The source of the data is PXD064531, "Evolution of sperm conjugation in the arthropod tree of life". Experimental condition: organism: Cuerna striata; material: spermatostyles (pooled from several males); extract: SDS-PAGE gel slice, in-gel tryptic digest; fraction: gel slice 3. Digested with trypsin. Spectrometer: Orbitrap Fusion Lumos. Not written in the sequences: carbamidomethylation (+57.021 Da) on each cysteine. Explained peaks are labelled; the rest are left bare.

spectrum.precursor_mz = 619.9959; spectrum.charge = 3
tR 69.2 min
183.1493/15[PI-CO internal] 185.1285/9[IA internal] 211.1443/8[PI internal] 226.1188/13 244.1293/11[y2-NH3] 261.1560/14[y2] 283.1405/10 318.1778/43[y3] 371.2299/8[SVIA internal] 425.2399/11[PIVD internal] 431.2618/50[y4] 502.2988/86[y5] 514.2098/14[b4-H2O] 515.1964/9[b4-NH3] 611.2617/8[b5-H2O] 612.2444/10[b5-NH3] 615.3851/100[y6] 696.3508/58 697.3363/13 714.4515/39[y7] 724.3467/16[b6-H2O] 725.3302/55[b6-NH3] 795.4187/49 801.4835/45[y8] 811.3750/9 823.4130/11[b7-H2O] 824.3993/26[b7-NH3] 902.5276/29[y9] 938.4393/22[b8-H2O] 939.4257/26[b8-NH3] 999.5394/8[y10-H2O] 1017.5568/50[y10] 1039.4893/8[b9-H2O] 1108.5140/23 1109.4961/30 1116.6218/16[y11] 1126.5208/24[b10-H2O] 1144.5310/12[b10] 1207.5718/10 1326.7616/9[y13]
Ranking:
1) QCDKPIVDTSVIALGNK	secure, 99%
Modified residues: only the fixed ones
Elemental formula: C79H136N22O27S
Precursor mass error: -0.4 ppm
Matched intensity: 79%
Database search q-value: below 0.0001
Source protein: LIM zinc-binding domain-containing protein (g.16566, A0A1B6FL25)
Protein positions: 136-152
Precursor neutral mass: 1856.966 Da
Order taken from the database: Q1-K4, P5-I6, N16-K17